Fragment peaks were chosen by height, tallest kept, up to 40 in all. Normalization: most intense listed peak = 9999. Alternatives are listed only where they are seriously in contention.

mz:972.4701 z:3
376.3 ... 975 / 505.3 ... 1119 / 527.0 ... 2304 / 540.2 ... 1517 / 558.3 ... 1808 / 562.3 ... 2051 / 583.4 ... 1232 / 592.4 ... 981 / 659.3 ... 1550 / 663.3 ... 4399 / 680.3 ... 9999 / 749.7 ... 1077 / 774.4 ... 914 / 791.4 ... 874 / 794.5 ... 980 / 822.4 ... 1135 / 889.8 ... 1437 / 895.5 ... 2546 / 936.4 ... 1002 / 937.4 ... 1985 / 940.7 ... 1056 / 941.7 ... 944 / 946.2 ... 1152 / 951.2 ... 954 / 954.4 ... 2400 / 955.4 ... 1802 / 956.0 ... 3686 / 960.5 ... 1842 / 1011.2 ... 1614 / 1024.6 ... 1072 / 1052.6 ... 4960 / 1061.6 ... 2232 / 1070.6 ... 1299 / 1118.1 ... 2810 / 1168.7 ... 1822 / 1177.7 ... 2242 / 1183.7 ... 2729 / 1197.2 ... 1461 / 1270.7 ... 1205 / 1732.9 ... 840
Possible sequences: {"[TMT6plex]-VIHNEFTLGEEC[Trioxidation]ELETMTGEK[TMT6plex]": "85%"}
Modifications: a TMT 6/10/11-plex tag on the N-terminus, trioxidation on C12 and a TMT 6/10/11-plex tag on K21; Molecular formula: C118[13C]8H201N27[15N]2O45S2; Cleavages seen: 12 of 20; Protein match: Fatty acid-binding protein, liver (Fabp1, P02692); Protein positions: 58-78; Taxon: Rattus norvegicus; Order not shown by the fragments: V1-E5, F6-T7, G9-E11, C12-E13
Ions assigned:
376.3 ... 975 (y1) / 505.3 ... 1119 (y2) / 527.0 ... 2304 (n/a) / 540.2 ... 1517 (n/a) / 558.3 ... 1808 (n/a) / 562.3 ... 2051 (y3) / 583.4 ... 1232 (n/a) / 592.4 ... 981 (b8²⁺) / 659.3 ... 1550 (n/a) / 663.3 ... 4399 (y4) / 680.3 ... 9999 (n/a) / 749.7 ... 1077 (b11²⁺) / 774.4 ... 914 (n/a) / 791.4 ... 874 (n/a) / 794.5 ... 980 (y5 or a5) / 822.4 ... 1135 (b5) / 889.8 ... 1437 (b13²⁺) / 895.5 ... 2546 (y6) / 936.4 ... 1002 (n/a) / 937.4 ... 1985 (b14-H2O²⁺) / 940.7 ... 1056 (n/a) / 941.7 ... 944 (n/a) / 946.2 ... 1152 (n/a) / 951.2 ... 954 (n/a) / 954.4 ... 2400 (n/a) / 955.4 ... 1802 (n/a) / 956.0 ... 3686 (n/a) / 960.5 ... 1842 (n/a) / 1011.2 ... 1614 (b15²⁺) / 1024.6 ... 1072 (y7) / 1052.6 ... 4960 (b7-H2O or b16-H2O²⁺) / 1061.6 ... 2232 (b16²⁺) / 1070.6 ... 1299 (b7) / 1118.1 ... 2810 (b17-H2O²⁺) / 1168.7 ... 1822 (b18-H2O²⁺) / 1177.7 ... 2242 (b18²⁺) / 1183.7 ... 2729 (b8) / 1197.2 ... 1461 (b19-H2O²⁺) / 1270.7 ... 1205 (b20²⁺) / 1732.9 ... 840 (y13)

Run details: The sample material stems from Rattus norvegicus. Recorded for this sample: strain: Han Wistar (RjHan:WI); time: 12 weeks on diet; diet: CDAA and CSAA animals mixed in one TMT plex. enzyme=trypsin. Instrument = Orbitrap Fusion Lumos; fragmentation = CID. Fragment masses are of low resolution, good to about 0.5 m/z.